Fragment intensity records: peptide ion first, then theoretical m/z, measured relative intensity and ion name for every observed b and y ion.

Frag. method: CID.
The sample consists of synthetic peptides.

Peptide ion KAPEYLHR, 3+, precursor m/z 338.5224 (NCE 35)
156.5926, 9.0 (y2 2+)
175.1190, 8.0 (y1)
200.1394, 3.0 (b2)
213.1346, 9.0 (y3 2+)
294.6663, 46.0 (y4 2+)
312.1779, 39.0 (y2)
407.7140, 100.0 (y6 2+)
420.2242, 4.0 (b7 2+)
425.2619, 19.0 (y3)
426.2347, 17.0 (b4)
443.2325, 56.0 (y7 2+)
588.3253, 4.0 (y4)
589.2980, 17.0 (b5)
702.3821, 1.0 (b6)

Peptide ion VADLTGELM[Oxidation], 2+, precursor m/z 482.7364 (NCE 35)
166.0532, 35.0 (y1)
171.1128, 3.0 (b2)
279.1373, 65.0 (y2)
286.1397, 13.0 (b3)
399.2238, 27.0 (b4)
408.1799, 16.0 (y3)
465.2014, 100.0 (y4)
500.2715, 39.0 (b5)
557.2930, 6.0 (b6)
566.2490, 44.0 (y5)
679.3331, 8.0 (y6)
686.3356, 65.0 (b7)
794.3600, 8.0 (y7)
799.4196, 47.0 (b8)

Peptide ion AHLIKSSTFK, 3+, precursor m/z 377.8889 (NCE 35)
147.1128, 9.0 (y1)
147.5943, 2.0 (y2 2+)
209.1033, 55.0 (b2)
282.1868, 7.0 (b5 2+)
285.1501, 25.0 (y5 2+)
294.1812, 3.0 (y2)
322.1874, 43.0 (b3)
325.7029, 10.0 (b6 2+)
349.1976, 11.0 (y6 2+)
369.2189, 7.0 (b7 2+)
395.2289, 12.0 (y3)
405.7396, 20.0 (y7 2+)
419.7427, 3.0 (b8 2+)
435.2714, 35.0 (b4)
462.2816, 100.0 (y8 2+)
482.2609, 18.0 (y4)
493.2769, 9.0 (b9 2+)
530.8111, 24.0 (y9 2+)
563.3664, 20.0 (b5)
569.2930, 42.0 (y5)
697.3879, 15.0 (y6)
810.4720, 2.0 (y7)

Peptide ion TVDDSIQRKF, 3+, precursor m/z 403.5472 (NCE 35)
166.0863, 1.0 (y1)
201.1234, 7.0 (b2)
389.7321, 4.0 (y6 2+)
447.2456, 3.0 (y7 2+)
504.7591, 100.0 (y8 2+)
522.2776, 1.0 (b9 2+)
554.2933, 5.0 (y9 2+)

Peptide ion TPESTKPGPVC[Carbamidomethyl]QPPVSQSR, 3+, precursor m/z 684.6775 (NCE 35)
199.1077, 2.0 (b2)
262.1510, 2.0 (y2)
288.6586, 3.0 (y5 2+)
322.6661, 3.0 (b6 2+)
328.1503, 4.0 (b3)
337.1850, 6.0 (y6 2+)
385.7114, 51.0 (y7 2+)
390.2096, 2.0 (y3)
415.1823, 4.0 (b4)
477.2416, 10.0 (y4)
497.7638, 11.0 (b10 2+)
516.2300, 6.0 (b5)
529.7560, 6.0 (y9 2+)
576.3100, 5.0 (y5)
577.7792, 7.0 (b11 2+)
579.2902, 2.0 (y10 2+)
627.8166, 13.0 (y11 2+)
641.8085, 45.0 (b12 2+)
644.3250, 14.0 (b6)
656.3273, 4.0 (y12 2+)
673.3628, 47.0 (y6)
704.8537, 42.0 (y13 2+)
738.8612, 1.0 (b14 2+)
741.3777, 2.0 (b7)
768.9012, 9.0 (y14 2+)
770.4155, 100.0 (y7)
788.3954, 3.0 (b15 2+)
798.3992, 2.0 (b8)
819.4250, 22.0 (y15 2+)
831.9114, 1.0 (b16 2+)
862.9410, 49.0 (y16 2+)
895.4520, 1.0 (b9)
898.4741, 13.0 (y8)
927.4623, 60.0 (y17 2+)
939.4567, 2.0 (b18 2+)
975.9887, 1.0 (y18 2+)
994.5204, 8.0 (b10)
1058.5048, 7.0 (y9)
1154.5510, 5.0 (b11)
1282.6096, 10.0 (b12)

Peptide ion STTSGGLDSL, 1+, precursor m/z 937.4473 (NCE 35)
334.1609, 2.0 (y3)
434.1881, 4.0 (b5)
491.2096, 5.0 (b6)
504.2664, 8.0 (y5)
561.2878, 23.0 (y6)
604.2937, 28.0 (b7)
648.3199, 43.0 (y7)
719.3206, 100.0 (b8)
749.3676, 50.0 (y8)
806.3527, 95.0 (b9)
850.4153, 4.0 (y9)

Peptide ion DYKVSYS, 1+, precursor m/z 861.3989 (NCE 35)
407.1925, 5.0 (b3)
455.2137, 2.0 (y4)
506.2609, 43.0 (b4)
583.3086, 8.0 (y5)
593.2930, 20.0 (b5)
746.3719, 29.0 (y6)
756.3563, 100.0 (b6)

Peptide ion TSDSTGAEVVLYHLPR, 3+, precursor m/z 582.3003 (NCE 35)
189.0870, 4.0 (b2)
272.1717, 1.0 (y2)
304.1139, 2.0 (b3)
385.2558, 1.0 (y3)
391.1460, 2.0 (b4)
492.1936, 1.0 (b5)
498.8031, 1.0 (y8 2+)
522.3147, 2.0 (y4)
549.2151, 2.0 (b6)
563.3244, 4.0 (y9 2+)
598.8430, 3.0 (y10 2+)
627.3537, 22.0 (y11 2+)
677.8775, 15.0 (y12 2+)
685.3780, 2.0 (y5)
721.3936, 26.0 (y13 2+)
778.9070, 100.0 (y14 2+)
798.4621, 1.0 (y6)
822.4230, 12.0 (y15 2+)

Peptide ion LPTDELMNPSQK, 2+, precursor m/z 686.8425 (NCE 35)
211.1441, 2.0 (b2)
275.1714, 2.0 (y2)
312.1918, 3.0 (b3)
362.2034, 3.0 (y3)
409.2155, 2.0 (y7 2+)
427.2187, 9.0 (b4)
459.2562, 44.0 (y4)
556.2613, 17.0 (b5)
573.2991, 40.0 (y5)
581.7740, 4.0 (y10 2+)
630.3005, 100.0 (y11 2+)
669.3454, 29.0 (b6)
704.3396, 36.0 (y6)
800.3859, 11.0 (b7)
817.4236, 28.0 (y7)
914.4288, 20.0 (b8)
946.4662, 17.0 (y8)
1011.4816, 1.0 (b9)
1061.4932, 16.0 (y9)
1098.5135, 3.0 (b10)
1162.5409, 23.0 (y10)
1226.5721, 6.0 (b11)
1259.5936, 3.0 (y11)

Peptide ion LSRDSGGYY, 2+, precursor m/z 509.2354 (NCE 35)
182.0812, 35.0 (y1)
201.1234, 1.0 (b2)
280.1454, 2.0 (b5 2+)
337.1668, 1.0 (b7 2+)
345.1445, 14.0 (y2)
357.2245, 3.0 (b3)
402.1660, 2.0 (y3)
418.6985, 30.0 (b8 2+)
459.1874, 2.0 (y4)
472.2514, 4.0 (b4)
546.2195, 1.0 (y5)
559.2834, 5.0 (b5)
616.3049, 6.0 (b6)
673.3264, 20.0 (b7)
817.3475, 4.0 (y7)
836.3897, 100.0 (b8)
904.3795, 3.0 (y8)